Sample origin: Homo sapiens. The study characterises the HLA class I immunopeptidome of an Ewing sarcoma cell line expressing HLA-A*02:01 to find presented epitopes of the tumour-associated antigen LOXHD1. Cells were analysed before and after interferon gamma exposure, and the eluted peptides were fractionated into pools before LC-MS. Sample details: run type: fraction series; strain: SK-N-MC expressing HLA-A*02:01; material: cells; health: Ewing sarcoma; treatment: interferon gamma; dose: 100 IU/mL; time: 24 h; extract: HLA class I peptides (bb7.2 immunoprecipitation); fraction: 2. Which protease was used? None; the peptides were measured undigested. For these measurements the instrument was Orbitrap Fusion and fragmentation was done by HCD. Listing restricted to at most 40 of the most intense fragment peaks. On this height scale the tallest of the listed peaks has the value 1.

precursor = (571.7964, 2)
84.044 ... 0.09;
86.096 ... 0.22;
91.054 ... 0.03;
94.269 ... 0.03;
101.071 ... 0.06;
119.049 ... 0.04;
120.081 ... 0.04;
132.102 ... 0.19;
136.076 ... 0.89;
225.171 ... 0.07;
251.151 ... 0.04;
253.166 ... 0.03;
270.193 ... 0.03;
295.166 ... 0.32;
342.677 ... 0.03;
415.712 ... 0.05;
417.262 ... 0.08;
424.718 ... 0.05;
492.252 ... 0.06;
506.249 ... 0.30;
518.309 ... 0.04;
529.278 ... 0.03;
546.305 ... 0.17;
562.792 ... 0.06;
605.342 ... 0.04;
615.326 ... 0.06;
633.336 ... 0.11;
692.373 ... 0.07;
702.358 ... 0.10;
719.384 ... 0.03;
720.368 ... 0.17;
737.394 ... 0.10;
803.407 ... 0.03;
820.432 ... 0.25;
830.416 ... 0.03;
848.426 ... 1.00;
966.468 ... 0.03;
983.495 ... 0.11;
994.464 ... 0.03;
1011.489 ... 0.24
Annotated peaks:
132.102 → y1 +L
295.166 → y2 +Y
270.193 → b2 +RL
417.262 → b3 +F
546.305 → b4 +E
633.336 → b5 +S
720.368 → b6 +S
848.426 → b7 +Q
424.718 → b7++
1011.489 → b8 +Y
506.249 → b8++
253.166 → b2-NH3
529.278 → b4-NH3
615.326 → b5-H2O
702.358 → b6-H2O
830.416 → b7-H2O
415.712 → b7-H2O++
994.464 → b8-NH3
518.309 → a4
605.342 → a5
692.373 → a6
820.432 → a7
983.495 → a8
562.792 → parent-H2O++
84.044 → imm E-H2O
86.096 → imm L/I
101.071 → imm Q
120.081 → imm F
136.076 → imm Y
Suggested sequence: RLFESSQYL
Estimated probability: 99%
Elemental formula: C52H79N13O16 | Mass error: +1.3 ppm | Intensity explained: 91% | Backbone bonds with an ion: 7 of 8 | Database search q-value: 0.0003 | Order taken from the database: R1-L2